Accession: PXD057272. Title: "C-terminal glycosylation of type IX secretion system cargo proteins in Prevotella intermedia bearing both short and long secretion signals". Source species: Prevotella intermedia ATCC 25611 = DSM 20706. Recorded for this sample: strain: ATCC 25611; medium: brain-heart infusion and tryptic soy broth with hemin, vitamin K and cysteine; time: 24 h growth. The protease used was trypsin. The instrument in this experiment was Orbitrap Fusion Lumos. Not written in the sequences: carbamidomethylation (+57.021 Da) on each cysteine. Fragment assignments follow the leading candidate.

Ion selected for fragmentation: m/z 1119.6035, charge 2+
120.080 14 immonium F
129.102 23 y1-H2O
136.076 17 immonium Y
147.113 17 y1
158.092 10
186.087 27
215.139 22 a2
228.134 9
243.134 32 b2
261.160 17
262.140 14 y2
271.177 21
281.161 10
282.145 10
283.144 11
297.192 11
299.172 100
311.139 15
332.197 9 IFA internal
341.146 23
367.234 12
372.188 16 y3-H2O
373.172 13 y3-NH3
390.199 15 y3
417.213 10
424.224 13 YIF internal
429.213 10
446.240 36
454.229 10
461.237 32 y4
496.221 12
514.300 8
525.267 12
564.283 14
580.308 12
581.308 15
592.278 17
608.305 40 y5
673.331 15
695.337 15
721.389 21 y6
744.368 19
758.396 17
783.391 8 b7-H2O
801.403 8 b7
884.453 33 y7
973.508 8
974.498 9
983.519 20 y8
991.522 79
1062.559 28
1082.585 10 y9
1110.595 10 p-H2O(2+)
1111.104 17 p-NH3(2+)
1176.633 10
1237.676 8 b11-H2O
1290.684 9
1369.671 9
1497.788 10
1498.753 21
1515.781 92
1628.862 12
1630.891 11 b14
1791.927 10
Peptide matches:
1. ELISDKDKNLVVYIFAQDK, probability 99%
Modified residues: none; Formula: C102H164N24O32; Error: -0.8 ppm; Bonds covered: 11 of 18; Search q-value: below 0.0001
Likely co-fragmented peptide: NALFYLPENLAPAKDNFATK, charge 2, m/z 1119.08; its peaks: b2 at 186.087; b3 at 299.172; b4 at 446.240; y5 at 580.308; y6 at 695.337; y9 at 991.522; y10 at 1062.559; y14 at 1515.781; y15 at 1628.862; y16 at 1791.927